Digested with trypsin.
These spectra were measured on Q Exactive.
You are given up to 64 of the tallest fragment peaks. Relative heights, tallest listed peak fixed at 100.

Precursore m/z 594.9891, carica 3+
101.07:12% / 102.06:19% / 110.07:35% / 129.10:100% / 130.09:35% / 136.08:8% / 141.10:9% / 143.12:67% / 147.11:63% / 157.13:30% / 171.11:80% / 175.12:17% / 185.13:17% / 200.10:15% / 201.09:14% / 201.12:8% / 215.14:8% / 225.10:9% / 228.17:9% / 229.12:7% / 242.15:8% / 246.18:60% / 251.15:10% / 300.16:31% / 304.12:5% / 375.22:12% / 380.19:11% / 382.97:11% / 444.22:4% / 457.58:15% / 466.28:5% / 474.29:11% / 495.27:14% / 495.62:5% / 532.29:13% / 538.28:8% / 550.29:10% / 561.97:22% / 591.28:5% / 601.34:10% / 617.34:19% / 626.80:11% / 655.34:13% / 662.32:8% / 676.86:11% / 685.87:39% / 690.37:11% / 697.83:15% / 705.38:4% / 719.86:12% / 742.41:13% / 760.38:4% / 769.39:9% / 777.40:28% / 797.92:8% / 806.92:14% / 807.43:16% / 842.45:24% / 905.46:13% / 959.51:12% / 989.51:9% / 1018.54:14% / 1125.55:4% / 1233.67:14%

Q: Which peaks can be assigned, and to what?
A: 147.11 y1 +K, 246.18 y2 +V, 375.22 y3 +E, 474.29 y4 +V, 690.37 y6 +SE, 777.40 y7 +S, 905.46 y8 +Q, 1018.54 y9 +L, 1233.67 y11 +SK, 617.34 y11++, 685.87 y12++ +H, 742.41 y13++ +L, 806.92 y14++ +E, 842.45 y15++ +A, 561.97 y15+++, 171.11 b2 +VA, 300.16 b3 +E, 550.29 b5 +LH, 655.34 b12++, 769.39 b14++ +VE, 129.10 y1-H2O, 130.09 y1-NH3, 228.17 y2-H2O, 760.38 y7-NH3, 380.19 y7-H2O++, 444.22 y8-H2O++, 676.86 y12-H2O++, 797.92 y14-H2O++, 532.29 b5-H2O, 495.27 b9-NH3++, 143.12 a2, 201.09 AE internal, 201.12 EV-CO internal, 225.10 HS internal, 229.12 EV internal, 242.15 LQ internal, 251.15 LH internal, 304.12 SSE internal, 466.28 LHSK internal, 101.07 imm Q, 102.06 imm E, 110.07 imm H, 807.43 y14++ isotope

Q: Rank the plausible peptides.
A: VAELHSKLQSSEVEVK
Reliability: 99%
Not ruled out: none